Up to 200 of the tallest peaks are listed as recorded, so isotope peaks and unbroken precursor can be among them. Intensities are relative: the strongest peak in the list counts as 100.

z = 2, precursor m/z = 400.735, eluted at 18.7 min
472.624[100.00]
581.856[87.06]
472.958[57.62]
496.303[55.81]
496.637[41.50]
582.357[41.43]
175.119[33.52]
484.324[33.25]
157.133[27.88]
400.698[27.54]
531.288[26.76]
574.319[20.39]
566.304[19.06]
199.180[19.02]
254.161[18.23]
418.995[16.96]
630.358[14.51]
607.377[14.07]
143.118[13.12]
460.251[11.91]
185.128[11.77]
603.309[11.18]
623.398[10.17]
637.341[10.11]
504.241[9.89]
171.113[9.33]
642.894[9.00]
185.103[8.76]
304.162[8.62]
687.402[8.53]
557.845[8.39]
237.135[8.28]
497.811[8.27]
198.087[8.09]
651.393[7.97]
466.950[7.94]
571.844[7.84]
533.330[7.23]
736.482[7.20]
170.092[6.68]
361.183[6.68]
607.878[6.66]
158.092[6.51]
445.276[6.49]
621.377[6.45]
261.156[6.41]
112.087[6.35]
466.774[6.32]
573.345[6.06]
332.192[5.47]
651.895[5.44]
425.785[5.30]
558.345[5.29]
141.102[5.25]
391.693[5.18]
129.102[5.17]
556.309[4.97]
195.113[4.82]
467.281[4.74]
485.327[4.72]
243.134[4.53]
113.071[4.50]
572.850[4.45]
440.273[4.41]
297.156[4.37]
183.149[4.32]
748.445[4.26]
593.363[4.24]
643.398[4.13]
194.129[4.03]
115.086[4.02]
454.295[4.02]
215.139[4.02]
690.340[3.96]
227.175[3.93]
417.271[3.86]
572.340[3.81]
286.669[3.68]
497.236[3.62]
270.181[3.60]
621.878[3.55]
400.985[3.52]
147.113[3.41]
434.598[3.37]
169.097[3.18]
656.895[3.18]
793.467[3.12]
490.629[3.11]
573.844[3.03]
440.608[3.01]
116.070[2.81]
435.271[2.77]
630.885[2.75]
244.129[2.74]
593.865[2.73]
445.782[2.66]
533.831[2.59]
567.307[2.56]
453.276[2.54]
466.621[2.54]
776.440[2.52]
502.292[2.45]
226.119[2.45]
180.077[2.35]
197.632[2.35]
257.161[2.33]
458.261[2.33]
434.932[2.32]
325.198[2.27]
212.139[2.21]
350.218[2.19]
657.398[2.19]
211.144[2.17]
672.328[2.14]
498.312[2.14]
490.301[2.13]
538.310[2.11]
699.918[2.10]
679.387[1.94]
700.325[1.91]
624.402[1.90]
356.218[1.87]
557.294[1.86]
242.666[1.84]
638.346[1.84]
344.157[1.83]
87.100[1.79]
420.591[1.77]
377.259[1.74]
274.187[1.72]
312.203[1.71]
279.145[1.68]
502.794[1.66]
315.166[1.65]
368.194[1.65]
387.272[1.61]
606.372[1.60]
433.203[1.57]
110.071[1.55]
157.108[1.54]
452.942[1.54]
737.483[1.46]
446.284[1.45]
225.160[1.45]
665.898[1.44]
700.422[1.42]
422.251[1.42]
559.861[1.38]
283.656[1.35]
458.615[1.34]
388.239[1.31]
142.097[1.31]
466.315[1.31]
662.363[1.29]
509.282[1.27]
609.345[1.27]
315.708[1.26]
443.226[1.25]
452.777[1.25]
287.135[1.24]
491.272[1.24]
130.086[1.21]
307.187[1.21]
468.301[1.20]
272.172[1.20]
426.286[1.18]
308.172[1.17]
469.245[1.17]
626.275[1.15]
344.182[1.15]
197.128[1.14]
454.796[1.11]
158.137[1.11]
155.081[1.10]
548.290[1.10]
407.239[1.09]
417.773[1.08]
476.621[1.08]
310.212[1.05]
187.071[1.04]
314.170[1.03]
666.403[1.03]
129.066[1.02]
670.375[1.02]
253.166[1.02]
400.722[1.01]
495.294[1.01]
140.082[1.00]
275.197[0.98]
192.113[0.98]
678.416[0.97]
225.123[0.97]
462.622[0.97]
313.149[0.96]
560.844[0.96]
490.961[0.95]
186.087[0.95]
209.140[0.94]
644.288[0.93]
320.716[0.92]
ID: GLVAVGER
Conf.: 90%
PTMs: none
Theoretical neutral mass: 799.4552 Da
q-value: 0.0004
Source protein: Protein SON (SON, P18583)
Precursor neutral mass: 799.455 Da
Explained peaks: 112.09 is immonium R-NH3, 143.12 is a_2, 157.11 is y_1-H2O, 158.09 is y_1-NH3, 171.11 is b_2, 175.12 is y_1, 270.18 is b_3, 287.14 is y_2-NH3, 304.16 is y_2, 344.16 is y_3-NH3, 361.18 is y_3, 443.23 is y_4-NH3, 460.25 is y_4, 531.29 is y_5, 630.36 is y_6

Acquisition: The sample was sourced from Homo sapiens. Recorded for this sample: strain: JVM2; material: nuclear protein extract; genotype: BioID2-SOX11 fusion; treatment: doxycycline 0.1 ug/mL and biotin 50 uM; time: 24 h; extract: streptavidin pull-down of biotinylated proteins. The protease here was trypsin. The mass spectrometer used was Orbitrap Fusion Lumos, with HCD as the fragmentation method.